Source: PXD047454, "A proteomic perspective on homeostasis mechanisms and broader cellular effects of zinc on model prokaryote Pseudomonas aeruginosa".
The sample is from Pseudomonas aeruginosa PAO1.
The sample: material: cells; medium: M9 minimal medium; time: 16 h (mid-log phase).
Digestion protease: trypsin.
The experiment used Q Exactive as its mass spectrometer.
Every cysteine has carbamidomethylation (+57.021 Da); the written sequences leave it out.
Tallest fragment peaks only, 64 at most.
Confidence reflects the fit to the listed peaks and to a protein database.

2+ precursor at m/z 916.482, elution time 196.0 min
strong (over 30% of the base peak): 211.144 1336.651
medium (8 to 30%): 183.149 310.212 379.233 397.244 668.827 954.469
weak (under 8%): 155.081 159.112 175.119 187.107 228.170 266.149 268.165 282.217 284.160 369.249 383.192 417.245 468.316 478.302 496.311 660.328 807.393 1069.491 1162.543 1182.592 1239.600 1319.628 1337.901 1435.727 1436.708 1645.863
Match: SVPLVPGIDFFNELER (prob. 0.99)
Modified residues: none | Formula: C85H130N20O25 | Intensity explained: 96% | Bond coverage: 12 of 15 | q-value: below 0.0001 | From protein: Probable aminotransferase (PA4715, Q9HV83) | Residues: 148-163 | Taxon: Pseudomonas aeruginosa | Neutral mass: 1830.949 Da
Annotated peaks: 155.081 [internal-PG] | 159.112 [a2] | 175.119 [y1] | 183.149 [internal-PL-CO] | 187.107 [b2] | 211.144 [internal-PL] | 266.149 [b3-H2O] | 268.165 [internal-PGI] | 284.160 [b3] | 310.212 [internal-VPL] | 369.249 [a4] | 379.233 [b4-H2O] | 383.192 [internal-PGID] | 397.244 [b4] | 417.245 [y3] | 468.316 [a5] | 478.302 [b5-H2O] | 496.311 [b5] | 660.328 [y5] | 668.827 [y11^2] | 807.393 [y6] | 954.469 [y7] | 1069.491 [y8] | 1182.592 [y9] | 1239.600 [y10] | 1319.628 [y11-NH3] | 1336.651 [y11] | 1435.727 [y12] | 1645.863 [y14]